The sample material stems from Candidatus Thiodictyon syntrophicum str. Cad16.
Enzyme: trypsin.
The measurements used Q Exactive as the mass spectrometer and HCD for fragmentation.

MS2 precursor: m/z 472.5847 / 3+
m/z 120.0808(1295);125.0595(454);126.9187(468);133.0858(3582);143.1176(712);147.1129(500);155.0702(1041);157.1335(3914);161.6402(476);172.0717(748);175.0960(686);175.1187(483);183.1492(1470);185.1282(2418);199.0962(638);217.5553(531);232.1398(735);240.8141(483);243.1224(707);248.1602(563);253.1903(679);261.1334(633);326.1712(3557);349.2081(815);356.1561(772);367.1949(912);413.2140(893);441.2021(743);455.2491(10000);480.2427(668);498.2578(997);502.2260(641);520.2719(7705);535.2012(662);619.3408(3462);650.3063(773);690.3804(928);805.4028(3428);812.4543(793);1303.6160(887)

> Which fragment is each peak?
147.1129 = y1, 157.1335 = a2, 172.0717 = int GN, 185.1282 = b2, 248.1602 = y2, 326.1712 = int DPL, 349.2081 = y3, 480.2427 = b5-18, 498.2578 = b5, 520.2719 = y5, 619.3408 = y6, 690.3804 = y7, 805.4028 = y8

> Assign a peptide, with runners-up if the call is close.
AITDPLDAVGNTTK (almost certain, 99%)

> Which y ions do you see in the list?
y1, y2, y3, y5, y6, y7 and y8.

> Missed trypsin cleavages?
No site was missed.

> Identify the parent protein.
K(+)-insensitive pyrophosphate-energized proton pump (hppA, A0A2K8U2T9), residues 447 to 460.